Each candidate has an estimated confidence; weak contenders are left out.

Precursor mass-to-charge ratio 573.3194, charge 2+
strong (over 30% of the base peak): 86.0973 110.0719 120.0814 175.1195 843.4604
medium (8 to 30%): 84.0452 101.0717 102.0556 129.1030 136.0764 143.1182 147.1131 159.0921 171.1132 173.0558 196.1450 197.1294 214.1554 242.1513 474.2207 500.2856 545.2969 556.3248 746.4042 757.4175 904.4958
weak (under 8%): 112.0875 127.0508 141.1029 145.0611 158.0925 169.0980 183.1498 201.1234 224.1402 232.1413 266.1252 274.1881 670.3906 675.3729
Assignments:
y1+ +R	175.1195
y4+ +PLD	500.2856
y6+ +GI	670.3906
y7+ +S	757.4175
y8+ +F	904.4958
b2+ +QL	242.1513
y1-NH3+	158.0925
b2-H2O+	224.1402
a1+	101.0717
a2+	214.1554
int(SG-H2O)	127.0508
int(GI-CO)	143.1182
int(SG)	145.0611
int(GI)	171.1132
imm Q-NH3	84.0452
imm L/I	86.0973
imm R-NH3	112.0875
imm F	120.0814
First choice: QLFSGIPLDR, probability 99%
Modifications: none; Formula: C52H84N14O15; Mass error: +0.2 ppm; Explained intensity: 59%; Backbone bonds with an ion: 5 of 9; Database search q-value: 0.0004; Protein's organism: Streptomyces rimosus; Stretches of unproven order: Q1-L2, G5-I6, P7-D9

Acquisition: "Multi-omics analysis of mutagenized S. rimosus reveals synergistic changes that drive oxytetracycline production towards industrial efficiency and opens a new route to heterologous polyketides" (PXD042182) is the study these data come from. Organism(s): Streptomyces rimosus subsp. rimosus. Experimental condition: material: cells. Protease for the digest: trypsin. Source instrument: Q Exactive HF. Fragment m/z values are singly charged equivalents where a charge could be assigned, and as recorded otherwise.